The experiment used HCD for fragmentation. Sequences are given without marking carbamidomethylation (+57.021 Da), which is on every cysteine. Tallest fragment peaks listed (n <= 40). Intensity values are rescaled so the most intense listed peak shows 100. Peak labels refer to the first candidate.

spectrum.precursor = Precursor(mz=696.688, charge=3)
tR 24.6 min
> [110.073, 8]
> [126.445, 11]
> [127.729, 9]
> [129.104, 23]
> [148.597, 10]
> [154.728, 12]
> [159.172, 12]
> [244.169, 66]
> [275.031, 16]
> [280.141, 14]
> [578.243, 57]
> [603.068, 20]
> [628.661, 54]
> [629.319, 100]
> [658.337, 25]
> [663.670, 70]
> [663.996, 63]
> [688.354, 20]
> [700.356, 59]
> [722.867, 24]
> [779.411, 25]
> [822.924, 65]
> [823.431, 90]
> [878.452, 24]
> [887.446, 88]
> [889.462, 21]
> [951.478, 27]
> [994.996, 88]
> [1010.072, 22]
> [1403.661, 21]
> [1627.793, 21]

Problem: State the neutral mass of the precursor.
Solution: Evaluating 3 × (m/z − 1.00728) gives 2087.042 Da.

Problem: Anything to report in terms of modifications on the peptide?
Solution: No, there is none to report.

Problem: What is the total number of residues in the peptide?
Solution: The peptide is 18 residues long.

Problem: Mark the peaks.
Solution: 244.169 [y2], 700.356 [y6], 658.337 [y11 2+], 722.867 [y12 2+], 779.411 [y13 2+], 822.924 [y14 2+], 887.446 [y15 2+], 951.478 [y16 2+], 994.996 [y17 2+], 129.104 [y1-H2O], 823.431 [y14 2+ M+1]

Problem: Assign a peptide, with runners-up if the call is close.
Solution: {"VSQESLETKEEKPEETPK": "99%"}

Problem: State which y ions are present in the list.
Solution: y2, y6, y11, y12, y13, y14, y15, y16 and y17.

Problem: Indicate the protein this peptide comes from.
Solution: Telomere-associated protein RIF1 (RIF1, Q5UIP0), residues 1872 to 1889.

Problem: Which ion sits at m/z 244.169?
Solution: m/z 244.169 is y2: the last 2 residues (PK), charge 1+.